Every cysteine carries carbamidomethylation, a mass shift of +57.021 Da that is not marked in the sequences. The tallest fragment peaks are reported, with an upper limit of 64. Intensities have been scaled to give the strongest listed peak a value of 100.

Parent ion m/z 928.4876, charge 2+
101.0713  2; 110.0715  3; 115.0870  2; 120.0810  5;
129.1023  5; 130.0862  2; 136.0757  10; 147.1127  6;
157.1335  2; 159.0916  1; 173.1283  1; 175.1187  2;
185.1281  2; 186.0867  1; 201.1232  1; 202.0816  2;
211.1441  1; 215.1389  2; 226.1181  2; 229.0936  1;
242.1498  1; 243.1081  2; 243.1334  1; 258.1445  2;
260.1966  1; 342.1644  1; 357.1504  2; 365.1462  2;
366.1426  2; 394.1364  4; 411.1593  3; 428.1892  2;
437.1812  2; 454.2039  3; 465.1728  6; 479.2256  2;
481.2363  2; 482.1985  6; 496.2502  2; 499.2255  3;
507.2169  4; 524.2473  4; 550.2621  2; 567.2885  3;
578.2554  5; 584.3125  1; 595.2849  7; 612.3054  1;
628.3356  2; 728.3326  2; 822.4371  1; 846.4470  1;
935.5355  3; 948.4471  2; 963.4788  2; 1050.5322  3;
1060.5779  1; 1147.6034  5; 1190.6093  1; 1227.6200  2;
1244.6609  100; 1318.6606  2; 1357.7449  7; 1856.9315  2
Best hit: AANNGALPPDLSYIVNAR
Assignment confidence: 0.90
Runners-up: none
PTMs: none | Chemical formula: C81H130N24O26 | Calculated mass: 1854.9588 Da | Cleavages seen: 7 of 17 | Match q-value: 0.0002 | Protein match: Cytochrome c1, heme protein, mitochondrial (cyc1, Q3B7R0) | Location: 169-186 | Species: Danio rerio | Observed mass: 1854.961 Da | Stretches of unproven order: A1-G5, P9-D10, S12-A17
Peak labels: a2 at 115.0870; imm Y at 136.0757; int. AL-CO at 157.1335; int. LS-CO at 173.1283; y1 at 175.1187; int. AL at 185.1281; int. AN at 186.0867; int. LS at 201.1232; int. LP at 211.1441; int. NN at 229.0936; int. GAL at 242.1498; int. NGA at 243.1081; int. ANNG at 357.1504; b5-NH3 at 411.1593; b5 at 428.1892; b6-NH3 at 482.1985; b6 at 499.2255; a7 at 584.3125; b7-NH3 at 595.2849; b7 at 612.3054; y7 at 822.4371; y8 at 935.5355; y10 at 1147.6034; y11-NH3 at 1227.6200; y11 at 1244.6609; y12 at 1357.7449

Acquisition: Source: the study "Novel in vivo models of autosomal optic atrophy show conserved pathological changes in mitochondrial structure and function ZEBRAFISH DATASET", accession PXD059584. Sample origin: Danio rerio. Sample details: material: larval heads. For digestion, trypsin was used. The mass spectrometer used for acquisition was Q Exactive. Peaks come from MaxQuant's processed lists, in which most multiply charged fragments are given as 1+.